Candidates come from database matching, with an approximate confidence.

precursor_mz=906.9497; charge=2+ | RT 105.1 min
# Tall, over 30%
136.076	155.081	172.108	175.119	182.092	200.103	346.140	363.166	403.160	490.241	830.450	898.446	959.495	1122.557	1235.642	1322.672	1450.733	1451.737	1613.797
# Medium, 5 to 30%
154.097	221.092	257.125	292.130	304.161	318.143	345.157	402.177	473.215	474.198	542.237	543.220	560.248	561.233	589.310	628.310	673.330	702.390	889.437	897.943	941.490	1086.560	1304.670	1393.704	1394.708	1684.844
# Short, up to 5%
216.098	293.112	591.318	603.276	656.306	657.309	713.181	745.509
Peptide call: QAYGASLYEQLVWER
Confidence: very high, 99%
Alternatives: none in contention
Mods: none
Monoisotopic mass: 1811.8842 Da
Bonds covered: 14 of 14
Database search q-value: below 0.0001
Source protein: CST complex subunit CTC1 (CTC1, Q2NKJ3)
Location: 446-460
Protein's organism: Homo sapiens
Precursor neutral mass: 1811.885 Da
Order not fixed by the main ion series: none
Interpreted peaks: 136.076 immonium Y | 172.108 a2 | 175.119 y1 | 182.092 b2-H2O | 200.103 b2 | 216.098 internal-GAS | 221.092 internal-YG | 292.130 internal-AYG | 293.112 internal-YE | 304.161 y2 | 345.157 b3-H2O | 346.140 b3-NH3 | 363.166 b3 | 402.177 b4-H2O | 403.160 b4-NH3 | 473.215 b5-H2O | 474.198 b5-NH3 | 490.241 y3 | 560.248 b6-H2O | 561.233 b6-NH3 | 589.310 y4 | 673.330 b7-H2O | 702.390 y5 | 830.450 y6 | 897.943 prec-H2O²⁺ | 898.446 prec-H2O²⁺ iso1 | 941.490 y7-H2O | 959.495 y7 | 1122.557 y8 | 1235.642 y9 | 1304.670 y10-H2O | 1322.672 y10 | 1393.704 y11 | 1394.708 y11 iso1 | 1450.733 y12 | 1451.737 y12 iso1 | 1613.797 y13 | 1684.844 y14

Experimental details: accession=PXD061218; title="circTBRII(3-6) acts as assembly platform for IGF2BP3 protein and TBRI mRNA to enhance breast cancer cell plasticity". This one is from Homo sapiens. The sample: strain: MDA-MB-231; material: cell lysate; extract: RNA pull-down with biotinylated antisense probe, on-bead tryptic digest. The peptides come from proteins digested with trypsin. Spectra were acquired by HCD fragmentation; the instrument was Orbitrap Exploris 480.